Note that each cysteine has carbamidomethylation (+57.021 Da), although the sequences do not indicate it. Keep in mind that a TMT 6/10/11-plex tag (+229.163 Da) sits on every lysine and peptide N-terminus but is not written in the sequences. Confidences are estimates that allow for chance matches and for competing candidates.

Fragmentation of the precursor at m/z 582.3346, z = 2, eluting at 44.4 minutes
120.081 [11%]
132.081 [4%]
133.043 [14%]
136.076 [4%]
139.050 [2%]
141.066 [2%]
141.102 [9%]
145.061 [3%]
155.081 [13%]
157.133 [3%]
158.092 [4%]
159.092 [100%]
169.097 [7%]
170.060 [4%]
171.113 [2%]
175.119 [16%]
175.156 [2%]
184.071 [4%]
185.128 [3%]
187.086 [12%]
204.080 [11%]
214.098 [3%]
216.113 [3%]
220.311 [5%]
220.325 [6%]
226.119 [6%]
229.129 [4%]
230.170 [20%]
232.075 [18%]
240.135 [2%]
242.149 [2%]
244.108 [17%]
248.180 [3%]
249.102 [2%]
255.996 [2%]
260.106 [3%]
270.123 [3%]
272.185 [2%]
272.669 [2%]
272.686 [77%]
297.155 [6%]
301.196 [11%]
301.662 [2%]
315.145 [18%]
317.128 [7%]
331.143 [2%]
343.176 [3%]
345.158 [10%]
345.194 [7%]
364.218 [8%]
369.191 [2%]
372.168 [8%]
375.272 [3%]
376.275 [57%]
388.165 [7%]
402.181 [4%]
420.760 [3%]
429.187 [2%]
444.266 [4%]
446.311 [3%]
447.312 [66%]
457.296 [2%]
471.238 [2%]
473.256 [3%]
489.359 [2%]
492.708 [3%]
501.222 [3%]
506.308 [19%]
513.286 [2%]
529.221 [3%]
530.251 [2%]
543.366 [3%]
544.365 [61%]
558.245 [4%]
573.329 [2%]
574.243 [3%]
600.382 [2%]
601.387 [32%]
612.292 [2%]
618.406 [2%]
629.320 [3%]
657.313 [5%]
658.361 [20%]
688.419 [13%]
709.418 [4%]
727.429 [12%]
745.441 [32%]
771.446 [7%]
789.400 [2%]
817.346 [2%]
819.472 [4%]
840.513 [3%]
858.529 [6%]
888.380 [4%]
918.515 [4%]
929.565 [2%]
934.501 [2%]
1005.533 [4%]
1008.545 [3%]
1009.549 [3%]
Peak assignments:
y1+: 175.12
y4+: 506.31
y7+: 819.47
b1+: 345.19
b2+: 444.27
b4+: 658.36
b5+: 771.45
b6+: 918.52
y1-NH3+: 158.09
y2-NH3+: 229.13
prec-H2O++: 573.33
imm. F: 120.08
tag ion: 230.17
ID: DVVDLFAR (0.90)
PTMs: only the fixed ones
Formula: C50[13C]4H87N12[15N]O15
Theoretical neutral mass: 1162.6549 Da
Explained intensity: 13%
Bond coverage: 6 of 7
Measured neutral mass: 1162.655 Da
Stretches of unproven order: V3-D4

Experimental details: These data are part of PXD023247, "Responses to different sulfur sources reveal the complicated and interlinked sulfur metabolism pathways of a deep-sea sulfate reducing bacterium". Material from Oceanidesulfovibrio marinus was analysed. Sample conditions: run type: fraction series; strain: CS1; material: cells. Proteins were cut into peptides with trypsin. Instrument used: Q Exactive Plus. Fragmentation used: HCD.